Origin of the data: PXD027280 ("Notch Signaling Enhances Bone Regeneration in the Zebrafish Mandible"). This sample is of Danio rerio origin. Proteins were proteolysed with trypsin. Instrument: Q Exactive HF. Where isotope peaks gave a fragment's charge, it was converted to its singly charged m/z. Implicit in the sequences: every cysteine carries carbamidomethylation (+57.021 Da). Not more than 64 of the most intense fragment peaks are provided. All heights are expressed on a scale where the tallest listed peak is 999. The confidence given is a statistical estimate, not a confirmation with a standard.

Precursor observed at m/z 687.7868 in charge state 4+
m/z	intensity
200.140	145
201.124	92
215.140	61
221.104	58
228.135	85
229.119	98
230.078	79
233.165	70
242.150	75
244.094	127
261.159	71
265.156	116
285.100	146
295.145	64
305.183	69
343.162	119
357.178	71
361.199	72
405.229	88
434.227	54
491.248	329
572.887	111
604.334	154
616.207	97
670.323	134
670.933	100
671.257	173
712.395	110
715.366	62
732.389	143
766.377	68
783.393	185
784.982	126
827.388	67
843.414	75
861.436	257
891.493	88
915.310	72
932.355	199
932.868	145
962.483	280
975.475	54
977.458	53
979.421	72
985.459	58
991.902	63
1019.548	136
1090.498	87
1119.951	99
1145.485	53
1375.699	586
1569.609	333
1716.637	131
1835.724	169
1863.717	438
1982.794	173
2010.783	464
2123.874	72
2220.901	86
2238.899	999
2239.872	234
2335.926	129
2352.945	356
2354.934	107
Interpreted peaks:
m/z 265.156: y2+
m/z 285.100: b2+
m/z 616.207: b5+
m/z 915.310: b8+
m/z 1716.637: b14+
m/z 572.887: b14+++
m/z 1863.717: b15+
m/z 932.355: b15++
m/z 2010.783: b16+
m/z 670.933: b16+++
m/z 2123.874: b17+
m/z 2238.899: b18+
m/z 1119.951: b18++
m/z 2352.945: b19+
m/z 784.982: b19+++
m/z 221.104: b2-CH4SO+
m/z 2220.901: b18-H2O+
m/z 2335.926: b19-NH3+
m/z 1835.724: a15+
m/z 1982.794: a16+
m/z 201.124: internal-LD-CO
m/z 229.119: internal-LD
m/z 230.078: internal-DN
m/z 233.165: internal-FL-CO
m/z 261.159: internal-FL
m/z 295.145: internal-FF
m/z 343.162: internal-LDN
Plausible peptides:
* M(ox)HSEDSPDHHDHQFFFLDNMVF | 98%
Chemical formula: C122H162N32O38S2; Calculated monoisotopic mass: 2747.1169 Da; Mass error: +0.4 ppm; Matched intensity: 49%; Bond coverage: 10 of 21; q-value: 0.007; Organism: Danio rerio; Precursor neutral mass: 2747.118 Da; Termini: one end was not made by the enzyme; Stretches of unproven order: M1-H2, S3-D5, S6-D8, H9-F14, V21-F22